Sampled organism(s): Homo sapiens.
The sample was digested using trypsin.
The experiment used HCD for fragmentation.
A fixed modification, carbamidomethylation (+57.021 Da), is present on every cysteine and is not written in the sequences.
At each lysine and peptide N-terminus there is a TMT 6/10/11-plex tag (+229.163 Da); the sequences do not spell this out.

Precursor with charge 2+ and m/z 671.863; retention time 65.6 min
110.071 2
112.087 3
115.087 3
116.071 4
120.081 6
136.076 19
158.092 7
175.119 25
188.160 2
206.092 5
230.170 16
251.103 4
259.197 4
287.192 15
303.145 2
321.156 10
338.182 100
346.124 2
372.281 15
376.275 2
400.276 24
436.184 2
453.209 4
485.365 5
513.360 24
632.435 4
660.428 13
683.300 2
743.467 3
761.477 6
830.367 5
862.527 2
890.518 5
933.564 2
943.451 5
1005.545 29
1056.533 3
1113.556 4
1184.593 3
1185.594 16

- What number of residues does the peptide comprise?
  9 residues long.

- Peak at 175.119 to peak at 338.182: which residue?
  The observed gap, 163.063, agrees with the residue mass of tyrosine (Y), 163.063.

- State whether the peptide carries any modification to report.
  No, there is none to report.

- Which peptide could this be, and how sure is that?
  GIIFTEDYR (high, 99%)

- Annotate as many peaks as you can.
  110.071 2 unknown
112.087 3 imm(R-NH3)
115.087 3 unknown
116.071 4 unknown
120.081 6 imm(F)
136.076 19 imm(Y)
158.092 7 y1-NH3
175.119 25 y1
188.160 2 unknown
206.092 5 unknown
230.170 16 tag ion
251.103 4 unknown
259.197 4 a1
287.192 15 b1
303.145 2 unknown
321.156 10 y2-NH3
338.182 100 y2
346.124 2 int. TED
372.281 15 a2
376.275 2 unknown
400.276 24 b2
436.184 2 y3-NH3
453.209 4 y3
485.365 5 a3
513.360 24 b3
632.435 4 a4
660.428 13 b4
683.300 2 y5
743.467 3 b5-H2O
761.477 6 b5
830.367 5 y6
862.527 2 a6
890.518 5 b6
933.564 2 unknown
943.451 5 y7
1005.545 29 b7
1056.533 3 y8
1113.556 4 unknown
1184.593 3 unknown
1185.594 16 unknown

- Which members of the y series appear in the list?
  y1, y2, y3, y5, y6, y7 and y8.